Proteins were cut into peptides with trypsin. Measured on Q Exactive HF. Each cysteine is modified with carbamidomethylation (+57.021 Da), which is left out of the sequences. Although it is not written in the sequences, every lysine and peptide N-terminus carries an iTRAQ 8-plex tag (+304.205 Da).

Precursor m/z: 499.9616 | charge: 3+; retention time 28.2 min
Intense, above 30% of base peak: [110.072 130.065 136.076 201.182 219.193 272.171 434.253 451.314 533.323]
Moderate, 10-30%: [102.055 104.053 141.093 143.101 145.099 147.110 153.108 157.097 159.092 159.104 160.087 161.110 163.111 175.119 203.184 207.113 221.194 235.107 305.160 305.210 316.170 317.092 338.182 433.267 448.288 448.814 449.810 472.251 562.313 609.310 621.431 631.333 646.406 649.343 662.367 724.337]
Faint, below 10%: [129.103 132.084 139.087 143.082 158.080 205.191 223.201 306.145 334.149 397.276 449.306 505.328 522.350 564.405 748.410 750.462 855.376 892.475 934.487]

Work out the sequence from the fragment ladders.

Precursor at m/z 499.9616 and 3+, hence neutral mass 1496.863 Da.

y ladder from the C-terminus, baseline water + proton = 19.018:
y1 451.314: +432.296 = K(+304.21)
y2 564.405: +113.091 = L/I
y3 621.431: +57.026 = G
y4 750.462: +129.031 = E
End of the y ladder to MH+: 747.41 = a gap (residues unknown)

b series, N-terminal residue first, counted from a proton (1.007):
b1 433.267: +432.260 = Q with the terminal +304.21
b2 562.313: +129.046 = E
b3 649.343: +87.030 = S
b4 748.410: +99.067 = V
b ion 934.487: +186.077 = maybe W, or A + D, or E + G; order not shown
From the final b ion to the whole peptide (MH+ minus water): 545.37 = maybe K(+304.21) + L/I; order not shown

The matching sequence is QESVEGLK, which has a calculated mass of 1496.866 Da. Note that the steps do not separate L from I.

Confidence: 0.99
Peak assignments: y1+ 451.314 | y2+ 564.405 | y3+ 621.431 | y4+ 750.462 | b1+ 433.267 | b2+ 562.313 | b3+ 649.343 | b4+ 748.410 | b6+ 934.487 | b3-H2O+ 631.333 | imm(E) 102.055 | tag ion 305.210
Looks chimeric with: EVIMDHAEPR (3+, m/z 500.93): y1+ 175.119 | y2+ 272.171 | y4+ 472.251 | b2+ 533.323 | y5+ 609.310 | b3+ 646.406 | y6+ 724.337 | y7+ 855.376 | b5+ 892.475